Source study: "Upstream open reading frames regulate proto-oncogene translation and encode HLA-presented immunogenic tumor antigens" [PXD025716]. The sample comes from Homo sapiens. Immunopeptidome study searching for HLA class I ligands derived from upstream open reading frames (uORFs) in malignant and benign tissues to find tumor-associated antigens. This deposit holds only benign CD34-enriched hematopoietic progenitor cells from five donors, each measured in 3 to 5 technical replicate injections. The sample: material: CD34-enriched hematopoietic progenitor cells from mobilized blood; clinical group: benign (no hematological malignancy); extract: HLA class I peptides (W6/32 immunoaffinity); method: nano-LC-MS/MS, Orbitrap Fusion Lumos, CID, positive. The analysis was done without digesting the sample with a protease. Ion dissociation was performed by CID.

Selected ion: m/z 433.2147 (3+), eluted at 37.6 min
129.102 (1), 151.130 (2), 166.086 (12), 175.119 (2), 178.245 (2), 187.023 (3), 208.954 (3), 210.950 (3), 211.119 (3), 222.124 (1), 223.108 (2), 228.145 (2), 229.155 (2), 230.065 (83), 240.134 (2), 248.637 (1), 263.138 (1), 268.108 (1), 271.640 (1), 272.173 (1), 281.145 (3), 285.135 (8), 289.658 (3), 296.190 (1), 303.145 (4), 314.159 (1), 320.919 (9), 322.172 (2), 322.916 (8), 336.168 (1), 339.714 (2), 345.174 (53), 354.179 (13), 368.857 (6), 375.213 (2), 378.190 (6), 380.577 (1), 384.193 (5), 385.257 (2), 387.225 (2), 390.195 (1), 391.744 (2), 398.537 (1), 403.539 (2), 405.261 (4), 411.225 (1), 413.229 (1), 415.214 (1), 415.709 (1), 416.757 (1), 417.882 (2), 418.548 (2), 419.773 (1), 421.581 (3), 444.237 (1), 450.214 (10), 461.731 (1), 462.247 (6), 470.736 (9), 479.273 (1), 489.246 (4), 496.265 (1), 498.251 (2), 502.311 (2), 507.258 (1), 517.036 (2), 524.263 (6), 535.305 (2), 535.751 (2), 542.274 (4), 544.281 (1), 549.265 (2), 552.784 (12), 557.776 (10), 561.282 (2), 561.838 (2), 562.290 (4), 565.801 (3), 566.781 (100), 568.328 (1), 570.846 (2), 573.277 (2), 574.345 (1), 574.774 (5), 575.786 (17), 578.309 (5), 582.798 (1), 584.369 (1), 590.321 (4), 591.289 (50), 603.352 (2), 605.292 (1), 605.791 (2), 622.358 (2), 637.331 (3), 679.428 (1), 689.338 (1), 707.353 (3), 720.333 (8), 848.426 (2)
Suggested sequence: ARFSEEKFHF
Conf.: very strong, 99%
Modified residues: none
Formula: C61H84N16O16
Calculated mass: 1296.6251 Da
Protein's organism: Homo sapiens
Residues the ladder does not order: A1-R2
Marked peaks: 166.086 (y1), 211.119 (b2-NH3), 228.145 (b2), 281.145 (y4-NH3++), 285.135 (y2-H2O), 289.658 (y4++), 303.145 (y2), 345.174 (y5-H2O++), 354.179 (y5++), 375.213 (b3), 413.229 (internal KFH), 415.709 (b7-H2O++), 444.237 (b4-H2O), 450.214 (y3), 462.247 (b4), 489.246 (b8-H2O++), 498.251 (b8++), 535.751 (y8++), 542.274 (internal EKFH), 557.776 (b9-H2O++), 561.282 (y4-NH3), 566.781 (b9++), 573.277 (b5-H2O), 578.309 (y4), 591.289 (b5), 605.292 (y9-NH3++), 689.338 (y5-H2O), 707.353 (y5), 720.333 (b6), 848.426 (b7)